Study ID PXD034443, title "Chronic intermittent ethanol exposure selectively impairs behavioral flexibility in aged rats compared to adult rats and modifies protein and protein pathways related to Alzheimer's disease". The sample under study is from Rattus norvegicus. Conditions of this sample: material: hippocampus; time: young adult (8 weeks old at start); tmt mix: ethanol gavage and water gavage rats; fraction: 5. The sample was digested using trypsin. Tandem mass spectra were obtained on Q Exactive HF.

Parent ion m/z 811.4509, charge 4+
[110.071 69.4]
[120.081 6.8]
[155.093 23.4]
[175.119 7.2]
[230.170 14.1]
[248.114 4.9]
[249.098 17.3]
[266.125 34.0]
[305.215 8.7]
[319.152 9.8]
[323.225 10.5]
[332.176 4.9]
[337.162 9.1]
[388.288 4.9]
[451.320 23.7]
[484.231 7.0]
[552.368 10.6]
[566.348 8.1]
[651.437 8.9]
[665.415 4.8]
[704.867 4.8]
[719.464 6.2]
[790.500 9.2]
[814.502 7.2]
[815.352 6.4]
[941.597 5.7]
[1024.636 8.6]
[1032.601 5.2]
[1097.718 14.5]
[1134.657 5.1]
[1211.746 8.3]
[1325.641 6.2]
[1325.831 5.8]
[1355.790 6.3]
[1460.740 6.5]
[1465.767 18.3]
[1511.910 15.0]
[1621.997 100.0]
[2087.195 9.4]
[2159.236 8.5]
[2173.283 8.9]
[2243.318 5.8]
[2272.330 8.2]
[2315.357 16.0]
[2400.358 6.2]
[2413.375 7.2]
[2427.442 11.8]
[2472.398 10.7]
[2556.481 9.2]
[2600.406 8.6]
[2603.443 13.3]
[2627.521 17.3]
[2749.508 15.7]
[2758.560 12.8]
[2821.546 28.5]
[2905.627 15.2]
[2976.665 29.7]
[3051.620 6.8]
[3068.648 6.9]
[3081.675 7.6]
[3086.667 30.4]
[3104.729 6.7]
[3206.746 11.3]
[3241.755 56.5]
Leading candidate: HQAFMAELAANK[TMTpro]DWLDK[TMTpro]VDK[TMTpro], 0.99
Modifications: a TMTpro tag on K12, a TMTpro tag on K17 and a TMTpro tag on K20 | Chemical formula: C128[13C]21H235N31[15N]6O40S | Calculated monoisotopic mass: 3241.7739 Da | Share of listed intensity explained: 30% | Stretches of unproven order: H1-Q2, M5-E7, N11-D13, L15-D16
Annotated peaks:
mz,ion
110.071,immonium H
266.125,b2
451.320,y1
249.098,b2-NH3
2315.357,y12
1511.910,y7
1097.718,y4
319.152,b3-H2O
337.162,b3
2173.283,y10
305.215,cleaved tag
566.348,y2
484.231,b4
120.081,immonium F
815.352,b7
1325.831,y6
248.114,b2-H2O
665.415,y3